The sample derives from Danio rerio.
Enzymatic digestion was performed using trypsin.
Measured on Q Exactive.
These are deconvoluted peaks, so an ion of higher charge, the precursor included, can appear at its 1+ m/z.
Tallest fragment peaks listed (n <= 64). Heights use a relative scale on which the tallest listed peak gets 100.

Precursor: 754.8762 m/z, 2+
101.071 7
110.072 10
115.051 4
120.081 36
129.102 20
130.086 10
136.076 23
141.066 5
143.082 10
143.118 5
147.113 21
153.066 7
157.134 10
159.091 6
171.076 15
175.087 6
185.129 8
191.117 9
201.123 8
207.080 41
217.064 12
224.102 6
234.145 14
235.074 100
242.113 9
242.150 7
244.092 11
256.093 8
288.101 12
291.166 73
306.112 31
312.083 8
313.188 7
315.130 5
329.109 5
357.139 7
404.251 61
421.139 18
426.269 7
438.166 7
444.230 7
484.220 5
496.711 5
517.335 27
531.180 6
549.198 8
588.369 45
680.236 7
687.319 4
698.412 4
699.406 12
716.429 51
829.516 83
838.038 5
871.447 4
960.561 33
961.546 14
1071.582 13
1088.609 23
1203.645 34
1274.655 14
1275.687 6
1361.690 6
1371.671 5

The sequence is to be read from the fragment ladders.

Precursor m/z 754.8762, charge 2+, neutral mass 1507.738 Da.

y-ion ladder, read starting at the C-terminus, from H2O plus a proton (19.018):
y1 147.113: +128.095 = K
y2 234.145: +87.032 = S
y3 291.166: +57.021 = G
y4 404.251: +113.085 = L/I
y5 517.335: +113.084 = L/I
y6 588.369: +71.034 = A
y7 716.429: +128.060 = Q
y8 829.516: +113.087 = L/I
y9 960.561: +131.045 = M
y10 1088.609: +128.048 = Q
y11 1203.645: +115.036 = D
From the final y ion to the full peptide (MH+): 305.10 = an unresolved gap

Starting from a proton (1.007), the b series reads from the N-terminus:
b2 235.074: +234.067 = maybe M(+15.99) + S; order not shown
b3 306.112: +71.038 = A
b4 421.139: +115.027 = D
b5 549.198: +128.059 = Q
b6 680.236: +131.038 = M

Together the steps give (234.067 Da)ADQMLQALLGSK, with each open stretch written as its mass. Each L may be isoleucine.

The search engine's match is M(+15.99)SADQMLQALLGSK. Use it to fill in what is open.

Gap 234.067 -> M(+15.99)S (234.067)
The peptide's calculated mass is 1507.737 Da.

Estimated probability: 99%
Fragment annotation:
imm(Q)	101.071
y1-H2O	129.102
y1-NH3	130.086
y1	147.113
AL-CO internal	157.134
b2-CH4SO	171.076
AL internal	185.129
a2	207.080
b2-H2O	217.064
y2	234.145
b2	235.074
b3-CH4SO	242.113
LQ internal	242.150
DQ internal	244.092
b3-H2O	288.101
y3	291.166
b3	306.112
LQA internal	313.188
ADQ internal	315.130
b4-CH4SO	357.139
y4	404.251
b4	421.139
LQAL internal	426.269
MLQA internal	444.230
y5	517.335
b5-H2O	531.180
b5	549.198
y6	588.369
b6	680.236
y7-H2O	698.412
y7-NH3	699.406
y7	716.429
y8	829.516
y9	960.561
y10-NH3	1071.582
y10	1088.609
y11	1203.645